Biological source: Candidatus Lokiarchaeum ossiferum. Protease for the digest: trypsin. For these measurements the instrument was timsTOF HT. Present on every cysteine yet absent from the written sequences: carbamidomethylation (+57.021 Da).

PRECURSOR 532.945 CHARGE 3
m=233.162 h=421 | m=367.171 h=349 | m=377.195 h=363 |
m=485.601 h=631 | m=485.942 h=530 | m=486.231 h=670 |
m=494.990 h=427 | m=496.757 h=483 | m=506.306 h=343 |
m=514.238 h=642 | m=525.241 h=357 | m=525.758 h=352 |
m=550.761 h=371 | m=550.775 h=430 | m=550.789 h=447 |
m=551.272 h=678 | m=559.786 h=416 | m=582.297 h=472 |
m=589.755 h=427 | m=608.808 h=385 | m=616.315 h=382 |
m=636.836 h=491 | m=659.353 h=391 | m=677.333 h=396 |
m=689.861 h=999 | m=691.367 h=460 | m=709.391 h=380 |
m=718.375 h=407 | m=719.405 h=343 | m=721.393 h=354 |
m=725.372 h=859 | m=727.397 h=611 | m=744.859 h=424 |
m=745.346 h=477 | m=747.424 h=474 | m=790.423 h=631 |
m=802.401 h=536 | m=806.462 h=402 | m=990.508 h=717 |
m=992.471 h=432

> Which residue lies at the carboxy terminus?
Lysine (K).

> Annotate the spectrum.
y5+	677.333
y6+	790.423
y8+	990.508
y9++	559.786
y10++	616.315
y11++	689.861
y12++	725.372
y9-H2O++	550.775
y9-NH3++	551.272

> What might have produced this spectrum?
* FAFLQAELENMRK, probability 99%